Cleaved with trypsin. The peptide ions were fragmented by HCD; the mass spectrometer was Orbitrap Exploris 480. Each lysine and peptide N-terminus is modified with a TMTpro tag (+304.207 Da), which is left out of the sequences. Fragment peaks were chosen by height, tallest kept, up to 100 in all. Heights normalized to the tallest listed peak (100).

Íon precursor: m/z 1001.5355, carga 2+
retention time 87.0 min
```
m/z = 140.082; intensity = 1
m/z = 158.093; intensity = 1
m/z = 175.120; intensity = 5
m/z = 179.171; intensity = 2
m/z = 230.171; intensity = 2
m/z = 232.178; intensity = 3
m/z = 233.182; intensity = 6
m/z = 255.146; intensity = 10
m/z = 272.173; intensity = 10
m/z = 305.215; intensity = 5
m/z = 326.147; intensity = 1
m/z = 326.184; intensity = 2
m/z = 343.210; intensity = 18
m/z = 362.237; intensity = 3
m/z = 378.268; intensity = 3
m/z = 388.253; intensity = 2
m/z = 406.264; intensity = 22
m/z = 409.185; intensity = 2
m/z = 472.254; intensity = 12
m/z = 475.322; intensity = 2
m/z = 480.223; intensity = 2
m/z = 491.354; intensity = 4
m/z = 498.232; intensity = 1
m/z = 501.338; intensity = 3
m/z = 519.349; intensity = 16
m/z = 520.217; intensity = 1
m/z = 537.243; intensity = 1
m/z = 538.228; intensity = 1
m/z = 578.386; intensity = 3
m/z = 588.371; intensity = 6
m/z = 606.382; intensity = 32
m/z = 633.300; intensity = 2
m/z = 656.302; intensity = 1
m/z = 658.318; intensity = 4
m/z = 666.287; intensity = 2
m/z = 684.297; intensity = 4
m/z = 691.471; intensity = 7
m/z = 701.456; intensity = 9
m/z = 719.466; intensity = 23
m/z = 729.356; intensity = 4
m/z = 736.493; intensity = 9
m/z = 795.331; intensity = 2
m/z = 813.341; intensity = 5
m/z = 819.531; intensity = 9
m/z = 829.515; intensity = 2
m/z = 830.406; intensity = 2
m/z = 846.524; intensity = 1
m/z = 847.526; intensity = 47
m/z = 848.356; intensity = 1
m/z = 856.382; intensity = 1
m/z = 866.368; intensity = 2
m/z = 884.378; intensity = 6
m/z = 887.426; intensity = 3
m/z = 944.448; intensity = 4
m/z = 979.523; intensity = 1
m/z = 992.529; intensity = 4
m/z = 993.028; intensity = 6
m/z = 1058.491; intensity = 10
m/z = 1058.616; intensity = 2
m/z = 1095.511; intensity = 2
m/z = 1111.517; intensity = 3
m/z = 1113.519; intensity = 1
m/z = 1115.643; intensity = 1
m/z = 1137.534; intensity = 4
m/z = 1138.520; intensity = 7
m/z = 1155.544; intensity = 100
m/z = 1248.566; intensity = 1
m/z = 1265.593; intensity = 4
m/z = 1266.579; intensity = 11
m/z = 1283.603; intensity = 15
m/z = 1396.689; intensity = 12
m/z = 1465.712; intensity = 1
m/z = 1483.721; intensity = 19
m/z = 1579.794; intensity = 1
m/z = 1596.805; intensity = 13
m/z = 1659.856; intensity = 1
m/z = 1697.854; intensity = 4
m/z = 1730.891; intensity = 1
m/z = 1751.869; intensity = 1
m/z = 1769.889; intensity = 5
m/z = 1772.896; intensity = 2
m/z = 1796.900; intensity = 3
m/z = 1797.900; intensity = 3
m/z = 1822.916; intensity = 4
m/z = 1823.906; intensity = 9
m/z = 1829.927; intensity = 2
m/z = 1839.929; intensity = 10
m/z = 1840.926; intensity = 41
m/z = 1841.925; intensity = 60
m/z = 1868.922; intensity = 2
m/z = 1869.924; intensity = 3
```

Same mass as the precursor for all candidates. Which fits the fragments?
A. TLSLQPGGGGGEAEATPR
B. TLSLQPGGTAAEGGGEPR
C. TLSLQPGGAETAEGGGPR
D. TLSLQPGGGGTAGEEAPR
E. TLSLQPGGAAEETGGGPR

D, i.e. TLSLQPGGGGTAGEEAPR. Matching the b and y ions to the spectrum gives 19 for A, 16 for B, 16 for C, 24 for D and 16 for E.

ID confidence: high, 99%
Ions assigned:
175.12  y1
272.17  y2
343.21  y3
472.25  y4
658.32  y6
729.36  y7
830.41  y8
887.43  y9
944.45  y10
1058.49  y12
1155.54  y13
1283.60  y14
1396.69  y15
1483.72  y16
1596.81  y17
406.26  b1
519.35  b2
606.38  b3
719.47  b4
847.53  b5
1058.62  b8
1115.64  b9
1659.86  b15
1730.89  b16
158.09  y1-NH3
255.15  y2-NH3
326.18  y3-NH3
1137.53  y13-H2O
1138.52  y13-NH3
1265.59  y14-H2O
1266.58  y14-NH3
633.30  y14-H2O(2+)
1465.71  y16-H2O
501.34  b2-H2O
588.37  b3-H2O
701.46  b4-H2O
829.52  b5-H2O
378.27  a1
491.35  a2
578.39  a3
691.47  a4
819.53  a5
992.53  precursor-H2O(2+)
993.03  precursor-NH3(2+)
326.15  PGGGG internal
305.22  cleaved tag